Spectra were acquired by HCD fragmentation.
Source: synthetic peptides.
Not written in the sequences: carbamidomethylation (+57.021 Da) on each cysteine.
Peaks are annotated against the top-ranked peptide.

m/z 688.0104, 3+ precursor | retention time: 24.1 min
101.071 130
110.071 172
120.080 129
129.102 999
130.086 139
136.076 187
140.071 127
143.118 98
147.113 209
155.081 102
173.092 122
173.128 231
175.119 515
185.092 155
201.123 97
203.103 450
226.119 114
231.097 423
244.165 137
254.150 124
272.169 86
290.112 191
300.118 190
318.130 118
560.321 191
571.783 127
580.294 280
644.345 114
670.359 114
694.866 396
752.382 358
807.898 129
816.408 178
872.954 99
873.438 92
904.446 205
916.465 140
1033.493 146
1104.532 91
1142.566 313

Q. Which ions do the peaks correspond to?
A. 175.119 -> y1 +R; 580.294 -> y9++; 644.345 -> y10++ +K; 694.866 -> y11++ +T; 752.382 -> y12++ +D; 816.408 -> y13++ +Q; 872.954 -> y14++ +L; 916.465 -> y15++ +S; 231.097 -> b2 +TE; 318.130 -> b3 +S; 571.783 -> y9-NH3++; 807.898 -> y13-NH3++; 300.118 -> b3-H2O; 203.103 -> a2; 173.128 -> int. SL-CO; 201.123 -> int. SL; 101.071 -> immonium Q

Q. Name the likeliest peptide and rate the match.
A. TESLQDTKPANRCCLLR
How sure: 99%

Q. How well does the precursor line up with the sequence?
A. By calculation the m/z is 688.0105, which means an error of -0.1 ppm.

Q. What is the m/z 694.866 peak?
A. m/z 694.866 = y11++; the last 11 residues (TKPANRCCLLR), charge 2+.